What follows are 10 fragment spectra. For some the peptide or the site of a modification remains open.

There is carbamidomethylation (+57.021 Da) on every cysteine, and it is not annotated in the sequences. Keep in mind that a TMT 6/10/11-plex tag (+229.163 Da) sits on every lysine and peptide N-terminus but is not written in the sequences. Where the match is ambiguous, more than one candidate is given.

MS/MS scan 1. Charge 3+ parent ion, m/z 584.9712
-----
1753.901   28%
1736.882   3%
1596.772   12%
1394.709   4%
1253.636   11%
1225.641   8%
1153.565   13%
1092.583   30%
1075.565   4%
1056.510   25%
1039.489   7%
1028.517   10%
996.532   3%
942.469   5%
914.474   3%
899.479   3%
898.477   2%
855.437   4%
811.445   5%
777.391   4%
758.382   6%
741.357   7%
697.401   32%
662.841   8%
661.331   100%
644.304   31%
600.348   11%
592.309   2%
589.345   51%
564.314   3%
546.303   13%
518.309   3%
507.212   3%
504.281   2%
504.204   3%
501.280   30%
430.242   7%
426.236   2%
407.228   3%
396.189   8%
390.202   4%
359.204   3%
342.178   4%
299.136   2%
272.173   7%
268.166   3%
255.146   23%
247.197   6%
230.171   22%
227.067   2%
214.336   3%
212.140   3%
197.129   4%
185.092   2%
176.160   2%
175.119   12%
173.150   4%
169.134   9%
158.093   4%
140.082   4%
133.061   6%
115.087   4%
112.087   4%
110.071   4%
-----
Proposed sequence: CRDPPSNPVAASPR
Reliability: very strong
Modified residues: only the fixed ones
Elemental formula: C70[13C]4H122N23[15N]O23S
Theoretical neutral mass: 1751.8940 Da
Annotation:
  112.087 R-NH3 immonium
  158.093 y(1)-NH3+
  169.134 internal-PV-CO
  175.119 y(1)+
  185.092 internal-PS
  197.129 internal-PV
  230.171 cleaved tag
  255.146 y(2)-NH3+
  268.166 internal-PVA
  272.173 y(2)+
  299.136 internal-PSN
  342.178 y(3)-NH3+
  359.204 y(3)+
  390.202 b(1)+
  396.189 internal-PPSN
  426.236 internal-PVAAS
  430.242 y(4)+
  501.280 y(5)+
  518.309 a(2)+
  546.303 b(2)+
  592.309 internal-PPSNPV
  600.348 y(6)+
  644.304 b(3)-NH3+
  661.331 b(3)+
  697.401 y(7)+
  741.357 b(4)-NH3+
  758.382 b(4)+
  811.445 y(8)+
  855.437 b(5)+
  898.477 y(9)+
  914.474 a(6)+
  942.469 b(6)+
  1028.517 a(7)+
  1039.489 b(7)-NH3+
  1056.510 b(7)+
  1075.565 y(11)-NH3+
  1092.583 y(11)+
  1153.565 b(8)+
  1394.709 b(11)+

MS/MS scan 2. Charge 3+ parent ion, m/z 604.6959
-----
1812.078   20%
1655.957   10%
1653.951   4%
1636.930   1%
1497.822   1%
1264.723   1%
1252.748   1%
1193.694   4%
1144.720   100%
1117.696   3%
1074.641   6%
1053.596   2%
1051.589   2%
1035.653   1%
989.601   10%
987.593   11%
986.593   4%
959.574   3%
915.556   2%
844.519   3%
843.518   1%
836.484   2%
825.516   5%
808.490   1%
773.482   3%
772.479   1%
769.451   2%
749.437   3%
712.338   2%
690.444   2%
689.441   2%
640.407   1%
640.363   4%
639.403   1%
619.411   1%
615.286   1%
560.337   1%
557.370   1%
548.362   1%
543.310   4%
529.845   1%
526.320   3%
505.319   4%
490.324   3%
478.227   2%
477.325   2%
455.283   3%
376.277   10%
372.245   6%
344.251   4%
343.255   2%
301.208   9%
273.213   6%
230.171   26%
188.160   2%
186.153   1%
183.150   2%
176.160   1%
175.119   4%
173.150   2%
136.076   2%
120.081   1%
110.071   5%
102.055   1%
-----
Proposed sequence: SSRPPVPISNATK
Reliability: strong
Modified residues: only the fixed ones
Elemental formula: C74[13C]8H140N20[15N]2O23
Theoretical neutral mass: 1811.0671 Da
Annotation:
  230.171 cleaved tag
  376.277 y(1)+
  477.325 y(2)+
  543.310 b(3)-NH3+
  548.362 y(3)+
  560.337 b(3)+
  640.363 b(4)-NH3+
  749.437 y(5)+
  836.484 b(6)-NH3+
  959.574 y(7)+
  1252.748 y(10)+
  1264.723 b(10)+
  1812.078 precursor+

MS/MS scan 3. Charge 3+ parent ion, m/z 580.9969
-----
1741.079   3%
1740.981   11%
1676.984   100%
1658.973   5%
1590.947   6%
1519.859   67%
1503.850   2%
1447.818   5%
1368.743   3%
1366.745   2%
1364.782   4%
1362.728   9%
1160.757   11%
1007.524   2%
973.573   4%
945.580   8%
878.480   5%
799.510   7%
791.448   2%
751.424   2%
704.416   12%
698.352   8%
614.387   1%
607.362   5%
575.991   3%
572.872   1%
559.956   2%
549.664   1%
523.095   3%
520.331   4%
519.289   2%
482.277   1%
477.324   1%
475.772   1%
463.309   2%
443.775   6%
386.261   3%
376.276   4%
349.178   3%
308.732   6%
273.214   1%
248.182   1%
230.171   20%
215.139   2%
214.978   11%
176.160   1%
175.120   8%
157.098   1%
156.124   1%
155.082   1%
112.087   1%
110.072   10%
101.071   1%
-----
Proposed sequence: M(+15.99)KESSPSGSK
Reliability: strong
Modified residues: oxidation on M1
Elemental formula: C65[13C]12H132N15[15N]3O24S
Theoretical neutral mass: 1739.9696 Da
Annotation:
  230.171 cleaved tag
  376.276 y(1)+
  463.309 y(2)+
  475.772 b(4)++
  519.289 b(5)++
  520.331 y(3)+
  607.362 y(4)+
  704.416 y(5)+
  791.448 y(6)+
  799.510 b(3)-CH4SO+
  878.480 y(7)+
  973.573 b(5)-CH4SO+
  1007.524 y(8)+
  1364.782 y(9)+
  1740.981 precursor+

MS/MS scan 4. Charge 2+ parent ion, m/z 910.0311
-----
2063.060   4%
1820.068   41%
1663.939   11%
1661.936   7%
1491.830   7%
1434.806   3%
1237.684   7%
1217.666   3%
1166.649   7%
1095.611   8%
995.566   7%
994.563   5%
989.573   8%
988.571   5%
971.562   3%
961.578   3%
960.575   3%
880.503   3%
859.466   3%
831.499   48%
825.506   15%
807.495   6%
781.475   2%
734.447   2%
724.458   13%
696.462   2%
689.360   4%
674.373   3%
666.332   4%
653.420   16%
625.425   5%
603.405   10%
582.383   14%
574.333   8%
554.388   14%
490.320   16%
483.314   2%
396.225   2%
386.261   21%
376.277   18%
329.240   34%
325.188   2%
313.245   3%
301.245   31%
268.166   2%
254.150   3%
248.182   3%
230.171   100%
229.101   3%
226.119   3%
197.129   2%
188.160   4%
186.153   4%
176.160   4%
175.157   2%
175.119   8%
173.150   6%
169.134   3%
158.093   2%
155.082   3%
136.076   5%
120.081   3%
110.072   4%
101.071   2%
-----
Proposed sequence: VGPVAATYPMLNK
Reliability: very strong
Modified residues: only the fixed ones
Elemental formula: C78[13C]8H141N17[15N]2O21S
Theoretical neutral mass: 1818.0479 Da
Annotation:
  136.076 Y immonium
  155.082 internal-GP
  169.134 internal-PV-CO
  197.129 internal-PV
  229.101 internal-PM
  230.171 cleaved tag
  254.150 internal-GPV
  268.166 internal-PVA
  301.245 a(1)+
  325.188 internal-GPVA
  329.240 b(1)+
  376.277 y(1)+
  386.261 b(2)+
  483.314 b(3)+
  490.320 y(2)+
  554.388 a(4)+
  582.383 b(4)+
  603.405 y(3)+
  625.425 a(5)+
  653.420 b(5)+
  696.462 a(6)+
  724.458 b(6)+
  734.447 y(4)+
  807.495 b(7)-H2O+
  825.506 b(7)+
  831.499 y(5)+
  960.575 a(8)+
  988.571 b(8)+
  994.563 y(6)+
  1095.611 y(7)+
  1166.649 y(8)+
  1237.684 y(9)+

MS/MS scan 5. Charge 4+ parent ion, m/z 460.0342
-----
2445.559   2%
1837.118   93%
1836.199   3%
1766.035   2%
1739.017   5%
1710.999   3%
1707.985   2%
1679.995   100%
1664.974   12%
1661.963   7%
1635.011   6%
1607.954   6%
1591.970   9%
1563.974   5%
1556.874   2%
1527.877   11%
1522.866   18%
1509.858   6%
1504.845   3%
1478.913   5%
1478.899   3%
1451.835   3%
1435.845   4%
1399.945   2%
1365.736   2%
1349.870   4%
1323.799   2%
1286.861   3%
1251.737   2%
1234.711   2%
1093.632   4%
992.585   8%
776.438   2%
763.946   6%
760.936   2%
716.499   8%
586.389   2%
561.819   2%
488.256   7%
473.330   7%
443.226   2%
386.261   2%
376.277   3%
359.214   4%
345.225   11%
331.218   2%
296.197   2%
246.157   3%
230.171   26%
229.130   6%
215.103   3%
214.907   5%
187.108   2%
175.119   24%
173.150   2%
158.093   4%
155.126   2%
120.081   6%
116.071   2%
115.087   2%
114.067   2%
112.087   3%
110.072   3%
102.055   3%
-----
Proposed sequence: EEFKELKAR
Reliability: very strong
Modified residues: only the fixed ones
Elemental formula: C75[13C]12H144N17[15N]3O22
Theoretical neutral mass: 1836.1078 Da
Annotation:
  102.055 E immonium
  112.087 R-NH3 immonium
  120.081 F immonium
  158.093 y(1)-NH3+
  175.119 y(1)+
  229.130 y(2)-NH3+
  230.171 cleaved tag
  246.157 y(2)+
  331.218 a(1)+
  359.214 b(1)+
  488.256 b(2)+
  586.389 y(3)-NH3+
  716.499 y(4)+
  992.585 b(4)+
  1234.711 b(6)+
  1349.870 y(7)+
  1478.913 y(8)+
  1563.974 a(7)+
  1591.970 b(7)+
  1837.118 precursor+

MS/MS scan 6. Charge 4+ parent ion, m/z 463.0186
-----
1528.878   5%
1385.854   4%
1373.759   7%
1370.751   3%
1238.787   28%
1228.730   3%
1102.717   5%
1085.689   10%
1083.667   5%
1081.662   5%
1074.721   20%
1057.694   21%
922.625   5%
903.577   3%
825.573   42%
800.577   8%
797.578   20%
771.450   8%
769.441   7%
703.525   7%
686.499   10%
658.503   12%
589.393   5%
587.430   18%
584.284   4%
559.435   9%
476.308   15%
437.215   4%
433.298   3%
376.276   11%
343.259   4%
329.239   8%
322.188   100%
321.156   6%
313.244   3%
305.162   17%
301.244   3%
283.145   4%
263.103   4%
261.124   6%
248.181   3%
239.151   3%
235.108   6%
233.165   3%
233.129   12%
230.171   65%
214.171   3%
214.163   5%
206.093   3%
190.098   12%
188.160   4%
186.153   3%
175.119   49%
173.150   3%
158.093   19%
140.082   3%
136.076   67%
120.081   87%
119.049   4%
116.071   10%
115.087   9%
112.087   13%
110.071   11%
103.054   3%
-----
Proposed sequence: KVRPYYFDFR
Reliability: very strong
Modified residues: only the fixed ones
Elemental formula: C84[13C]8H135N19[15N]2O19
Theoretical neutral mass: 1848.0452 Da
Annotation:
  112.087 R-NH3 immonium
  120.081 F immonium
  136.076 Y immonium
  158.093 y(1)-NH3+
  175.119 y(1)+
  230.171 cleaved tag
  233.129 internal-PY-CO
  235.108 internal-FD-CO
  261.124 internal-PY
  263.103 internal-FD
  305.162 y(2)-NH3+
  322.188 y(2)+
  437.215 y(3)+
  559.435 a(1)+
  584.284 y(4)+
  587.430 b(1)+
  658.503 a(2)+
  686.499 b(2)+
  825.573 b(3)-NH3+
  922.625 b(4)-NH3+
  1074.721 a(5)+
  1085.689 b(5)-NH3+
  1102.717 b(5)+

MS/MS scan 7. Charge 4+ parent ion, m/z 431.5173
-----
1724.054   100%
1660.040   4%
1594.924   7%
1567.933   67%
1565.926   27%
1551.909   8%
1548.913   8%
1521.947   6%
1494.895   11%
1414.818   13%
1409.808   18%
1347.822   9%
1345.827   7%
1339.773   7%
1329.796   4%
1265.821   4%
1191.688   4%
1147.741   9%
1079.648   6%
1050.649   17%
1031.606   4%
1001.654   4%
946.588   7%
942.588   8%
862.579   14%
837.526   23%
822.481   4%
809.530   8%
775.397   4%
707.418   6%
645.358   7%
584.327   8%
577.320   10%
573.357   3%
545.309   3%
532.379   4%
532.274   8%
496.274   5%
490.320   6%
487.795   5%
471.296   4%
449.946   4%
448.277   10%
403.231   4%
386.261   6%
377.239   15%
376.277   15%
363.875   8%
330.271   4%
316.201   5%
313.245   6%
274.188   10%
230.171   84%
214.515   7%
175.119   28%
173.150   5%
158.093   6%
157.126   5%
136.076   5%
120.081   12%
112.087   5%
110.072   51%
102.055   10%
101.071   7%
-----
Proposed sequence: FAEQEKKR
Reliability: strong
Modified residues: only the fixed ones
Elemental formula: C69[13C]12H134N17[15N]3O20
Theoretical neutral mass: 1722.0397 Da
Annotation:
  101.071 Q immonium
  102.055 E immonium
  112.087 R-NH3 immonium
  120.081 F immonium
  158.093 y(1)-NH3+
  175.119 y(1)+
  230.171 cleaved tag
  377.239 b(1)+
  448.277 b(2)+
  532.379 y(2)+
  577.320 b(3)+
  1001.654 y(4)-NH3+
  1191.688 b(6)+
  1329.796 y(7)-NH3+

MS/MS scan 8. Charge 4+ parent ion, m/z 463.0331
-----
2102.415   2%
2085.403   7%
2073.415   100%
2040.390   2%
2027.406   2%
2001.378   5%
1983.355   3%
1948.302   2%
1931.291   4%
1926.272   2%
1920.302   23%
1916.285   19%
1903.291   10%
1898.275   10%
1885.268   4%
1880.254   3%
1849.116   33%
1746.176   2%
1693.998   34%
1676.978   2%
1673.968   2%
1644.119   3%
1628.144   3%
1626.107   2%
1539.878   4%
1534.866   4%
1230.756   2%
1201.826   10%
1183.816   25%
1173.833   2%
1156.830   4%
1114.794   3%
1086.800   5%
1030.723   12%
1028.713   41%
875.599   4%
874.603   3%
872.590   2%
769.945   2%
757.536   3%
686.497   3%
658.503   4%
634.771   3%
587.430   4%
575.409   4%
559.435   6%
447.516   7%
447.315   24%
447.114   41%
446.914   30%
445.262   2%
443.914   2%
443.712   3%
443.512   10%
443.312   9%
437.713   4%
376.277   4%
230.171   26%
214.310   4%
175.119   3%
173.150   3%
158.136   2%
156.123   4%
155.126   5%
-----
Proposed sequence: TNLEKEKGSR
Reliability: weak
Annotation:
  175.119 y(1)+
  230.171 cleaved tag
  445.262 b(2)+
  1849.116 precursor+

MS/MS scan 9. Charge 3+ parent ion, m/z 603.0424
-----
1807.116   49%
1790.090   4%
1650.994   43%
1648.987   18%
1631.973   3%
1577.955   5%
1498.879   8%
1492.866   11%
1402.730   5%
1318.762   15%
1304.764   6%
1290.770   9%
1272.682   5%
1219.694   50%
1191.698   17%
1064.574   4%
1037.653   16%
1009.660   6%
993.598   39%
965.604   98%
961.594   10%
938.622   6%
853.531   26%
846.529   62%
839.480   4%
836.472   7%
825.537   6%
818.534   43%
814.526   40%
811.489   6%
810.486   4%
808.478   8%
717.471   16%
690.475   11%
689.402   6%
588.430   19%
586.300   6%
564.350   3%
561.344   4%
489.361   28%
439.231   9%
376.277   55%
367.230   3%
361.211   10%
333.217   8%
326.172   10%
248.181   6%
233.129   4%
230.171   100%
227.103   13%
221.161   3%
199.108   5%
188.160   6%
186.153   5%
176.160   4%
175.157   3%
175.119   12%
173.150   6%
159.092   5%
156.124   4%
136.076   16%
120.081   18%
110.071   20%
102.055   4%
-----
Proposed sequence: MKQFPEVIK
Reliability: very strong
Modified residues: only the fixed ones
Elemental formula: C76[13C]12H146N15[15N]3O19S
Theoretical neutral mass: 1806.1046 Da
Annotation:
  102.055 E immonium
  120.081 F immonium
  199.108 internal-PE-CO
  227.103 internal-PE
  230.171 cleaved tag
  326.172 internal-PEV
  333.217 a(1)+
  361.211 b(1)+
  376.277 y(1)+
  489.361 y(2)+
  588.430 y(3)+
  690.475 a(2)+
  717.471 y(4)+
  814.526 y(5)+
  818.534 a(3)+
  846.529 b(3)+
  961.594 y(6)+
  965.604 a(4)+
  993.598 b(4)+
  1191.698 a(6)+
  1219.694 b(6)+
  1290.770 a(7)+
  1318.762 b(7)+
  1807.116 precursor+

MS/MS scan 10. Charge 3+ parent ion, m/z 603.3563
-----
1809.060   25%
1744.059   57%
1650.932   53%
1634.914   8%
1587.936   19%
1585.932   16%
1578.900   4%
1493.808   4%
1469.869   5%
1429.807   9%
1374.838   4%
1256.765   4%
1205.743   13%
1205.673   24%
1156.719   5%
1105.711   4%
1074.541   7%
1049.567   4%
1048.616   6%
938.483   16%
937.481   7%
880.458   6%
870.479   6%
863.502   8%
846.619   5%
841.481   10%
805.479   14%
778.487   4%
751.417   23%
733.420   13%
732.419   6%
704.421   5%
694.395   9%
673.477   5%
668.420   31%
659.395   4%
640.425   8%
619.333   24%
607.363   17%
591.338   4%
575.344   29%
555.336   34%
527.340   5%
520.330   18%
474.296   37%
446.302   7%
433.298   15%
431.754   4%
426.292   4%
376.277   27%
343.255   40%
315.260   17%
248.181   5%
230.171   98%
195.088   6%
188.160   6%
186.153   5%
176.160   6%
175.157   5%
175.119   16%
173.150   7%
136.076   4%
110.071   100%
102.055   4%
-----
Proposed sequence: NCSIEEIKK
Reliability: weak
Annotation:
  102.055 E immonium
  230.171 cleaved tag
  376.277 y(1)+
  846.619 y(3)+

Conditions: Material from Homo sapiens was analysed. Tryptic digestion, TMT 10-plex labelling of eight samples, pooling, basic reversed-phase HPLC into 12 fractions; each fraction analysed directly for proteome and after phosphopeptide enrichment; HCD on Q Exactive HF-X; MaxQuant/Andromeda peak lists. Peptides were produced with trypsin as the protease. Measurements were performed with Q Exactive HF-X as the instrument. Fragments with a clear isotope pattern were recalculated as singly charged ions.